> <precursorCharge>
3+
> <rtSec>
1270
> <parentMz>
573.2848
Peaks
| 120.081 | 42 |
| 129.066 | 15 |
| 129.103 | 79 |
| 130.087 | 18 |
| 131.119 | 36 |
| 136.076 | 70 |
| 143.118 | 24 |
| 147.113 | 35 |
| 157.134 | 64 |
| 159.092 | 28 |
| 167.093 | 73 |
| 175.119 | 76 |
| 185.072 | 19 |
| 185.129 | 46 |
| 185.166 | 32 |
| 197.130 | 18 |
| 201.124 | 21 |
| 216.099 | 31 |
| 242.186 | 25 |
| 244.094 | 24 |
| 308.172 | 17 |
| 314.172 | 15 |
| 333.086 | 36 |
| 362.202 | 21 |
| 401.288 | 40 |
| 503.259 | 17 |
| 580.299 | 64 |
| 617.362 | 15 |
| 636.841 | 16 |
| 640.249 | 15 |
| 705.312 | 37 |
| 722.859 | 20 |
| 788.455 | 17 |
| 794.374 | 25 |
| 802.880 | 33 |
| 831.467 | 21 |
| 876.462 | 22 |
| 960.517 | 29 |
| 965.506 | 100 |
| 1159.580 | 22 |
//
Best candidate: IC(+57.02)GDIH(+57.02)GQYTDLLR
Match probability: 75%
Annotation:
m/z 175.119: y1
m/z 401.288: y3
m/z 617.362: y5
m/z 965.506: y8
m/z 1159.580: y9
m/z 580.299: y9²⁺
m/z 636.841: y10²⁺
m/z 722.859: y12²⁺
m/z 802.880: y13²⁺
m/z 794.374: y13-NH3²⁺
m/z 333.086: int. C(+57.02)GD
m/z 136.076: imm. Y

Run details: The material is from Homo sapiens. Sample details: strain: MHCC97H; material: cells; genotype: overexpression of Myc-tagged TNFAIP1; treatment: anti-Myc co-immunoprecipitation; extract: anti-Myc pull-down, in-gel tryptic digest. enzyme=trypsin. Tandem mass spectra were obtained on Q Exactive HF-X by means of HCD fragmentation.